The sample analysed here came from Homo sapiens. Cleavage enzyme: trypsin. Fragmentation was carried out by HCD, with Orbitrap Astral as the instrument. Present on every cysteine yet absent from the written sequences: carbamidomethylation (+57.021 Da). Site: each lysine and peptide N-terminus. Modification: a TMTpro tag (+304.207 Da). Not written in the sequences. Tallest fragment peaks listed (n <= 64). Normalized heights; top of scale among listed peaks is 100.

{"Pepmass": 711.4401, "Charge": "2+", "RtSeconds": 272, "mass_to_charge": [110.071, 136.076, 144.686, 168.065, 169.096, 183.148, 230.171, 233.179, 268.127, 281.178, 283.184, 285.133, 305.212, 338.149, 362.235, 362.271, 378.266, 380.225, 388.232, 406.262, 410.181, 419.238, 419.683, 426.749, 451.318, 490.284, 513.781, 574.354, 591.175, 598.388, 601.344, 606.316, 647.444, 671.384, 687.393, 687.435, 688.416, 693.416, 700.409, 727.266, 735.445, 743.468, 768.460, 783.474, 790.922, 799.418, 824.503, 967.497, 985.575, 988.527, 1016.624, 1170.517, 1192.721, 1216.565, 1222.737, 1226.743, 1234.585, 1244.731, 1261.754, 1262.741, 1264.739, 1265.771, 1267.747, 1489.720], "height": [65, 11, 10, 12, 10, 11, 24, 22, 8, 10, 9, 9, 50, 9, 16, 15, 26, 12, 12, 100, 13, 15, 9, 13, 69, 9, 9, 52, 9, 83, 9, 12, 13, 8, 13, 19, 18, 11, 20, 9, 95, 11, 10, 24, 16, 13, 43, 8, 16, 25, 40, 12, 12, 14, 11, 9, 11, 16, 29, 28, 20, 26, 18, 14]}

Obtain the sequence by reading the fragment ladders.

Precursor m/z = 711.4401, charge = 2+, neutral mass = 1420.866 Da.

Series: y; read from: C-terminus; start: water plus a proton (19.018):
y1 451.318: +432.300 = K(+304.21)
y2 598.388: +147.070 = F
y3 735.445: +137.057 = H
y 1016.624: +281.179 = a stretch of undetermined residues
The whole peptide (MH+) lies 405.25 above the last y ion, matching T with the terminal +304.21

Take a proton (1.007) as the start and read the b series from the N-terminus:
b1 406.262: +405.255 = T with the terminal +304.21
b3 574.354: +168.092 = a mass that would fit A + P
b4 687.435: +113.081 = L/I
b5 824.503: +137.068 = H
Difference between MH+ less water and the last b ion: 579.36 = a mass that would fit F + K(+304.21)

That gives T[168.092 Da]LHFK; these steps do not settle the rest. Any L could be I.

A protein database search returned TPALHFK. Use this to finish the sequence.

168.092: PA, 168.090 by calculation
Calculated mass 1420.869 Da; observed 1420.866 Da.

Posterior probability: 0.95
Explained peaks: 406.262 [b1], 735.445 [y3], 598.388 [y2], 451.318 [y1], 110.071 [imm H], 574.354 [b3], 305.212 [whole tag], 824.503 [b5], 1016.624 [y6], 378.266 [a1], 687.435 [b4], 419.238 [internal PALH], 169.096 [internal PA], 285.133 [internal HF]